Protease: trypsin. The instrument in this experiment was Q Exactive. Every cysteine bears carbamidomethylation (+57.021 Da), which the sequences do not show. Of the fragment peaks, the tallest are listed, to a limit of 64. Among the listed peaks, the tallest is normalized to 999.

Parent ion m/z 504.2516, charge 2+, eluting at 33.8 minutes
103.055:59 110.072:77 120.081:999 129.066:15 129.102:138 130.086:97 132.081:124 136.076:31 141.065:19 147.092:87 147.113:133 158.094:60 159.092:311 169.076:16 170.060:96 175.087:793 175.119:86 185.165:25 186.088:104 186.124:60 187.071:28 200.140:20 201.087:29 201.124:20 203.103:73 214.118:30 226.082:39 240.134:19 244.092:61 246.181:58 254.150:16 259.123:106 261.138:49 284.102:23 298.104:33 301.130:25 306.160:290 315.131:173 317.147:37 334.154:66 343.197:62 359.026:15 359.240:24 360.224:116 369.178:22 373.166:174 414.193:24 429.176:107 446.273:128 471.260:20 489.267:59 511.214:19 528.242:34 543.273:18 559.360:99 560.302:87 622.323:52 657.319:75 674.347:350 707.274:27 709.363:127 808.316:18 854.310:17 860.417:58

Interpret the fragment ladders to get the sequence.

A precursor at m/z 504.2516 with charge 2+ means a neutral mass of 1006.489 Da.

y series, C-terminal residue first, counted from water plus a proton (19.018):
y1 147.113: +128.095 = K
y2 246.181: +99.068 = V
y3 360.224: +114.043 = N
y4 489.267: +129.043 = E
y5 560.302: +71.035 = A
y6 674.347: +114.045 = N
y7 860.417: +186.070 = W
From the final y ion to the full peptide (MH+): 147.08 = F

It matches FWNAENVK, which is 1006.487 Da by calculation.

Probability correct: 99%
What each peak is:
F immonium 120.081
y1-H2O 129.102
y1-NH3 130.086
y1 147.113
W immonium 159.092
int(NA) 186.088
int(NV-CO) 186.124
int(AE) 201.087
int(NV) 214.118
int(EN-H2O) 226.082
int(EN) 244.092
y2 246.181
int(WN) 301.130
a2 306.160
int(NAE) 315.131
b2 334.154
y3-NH3 343.197
y3 360.224
int(NAEN) 429.176
y4-H2O 471.260
y4 489.267
y5-NH3 543.273
y5 560.302
y6-NH3 657.319
y6 674.347
y7 860.417